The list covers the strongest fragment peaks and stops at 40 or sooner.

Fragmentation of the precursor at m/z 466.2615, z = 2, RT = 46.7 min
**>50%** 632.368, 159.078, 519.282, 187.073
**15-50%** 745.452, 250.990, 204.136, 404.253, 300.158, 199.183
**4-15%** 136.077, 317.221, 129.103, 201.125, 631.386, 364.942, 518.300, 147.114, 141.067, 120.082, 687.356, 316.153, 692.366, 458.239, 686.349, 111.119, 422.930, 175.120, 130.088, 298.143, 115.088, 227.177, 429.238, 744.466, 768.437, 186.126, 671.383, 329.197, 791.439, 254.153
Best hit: DALLN[+0.9840]SLGK (99%)
Modified residues: deamidation on N5
Elemental formula: C40H70N10O15
Share of listed intensity explained: 72%
Backbone bonds with an ion: 7 of 8
Protein: Aldo-keto reductase family 1 member D1 (AKR1D1, P51857)
Species: Homo sapiens
Precursor neutral mass: 930.508 Da
Residues the ladder does not order: D1-A2
Peak labels: 129.10 [y_1-H2O]; 130.09 [y_1-NH3]; 147.11 [y_1]; 159.08 [a_2]; 186.13 [y_2-H2O]; 187.07 [b_2]; 199.18 [LL-CO internal]; 201.13 [SL internal]; 204.14 [y_2]; 227.18 [LL internal]; 298.14 [LN[+0.9840]S-H2O internal]; 300.16 [b_3]; 316.15 [LN[+0.9840]S internal]; 317.22 [y_3]; 404.25 [y_4]; 429.24 [LLN[+0.9840]S internal]; 519.28 [y_5]; 632.37 [y_6]; 745.45 [y_7]

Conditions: The sample derives from Homo sapiens. Protease for the digest: trypsin. Peptides were fragmented with HCD.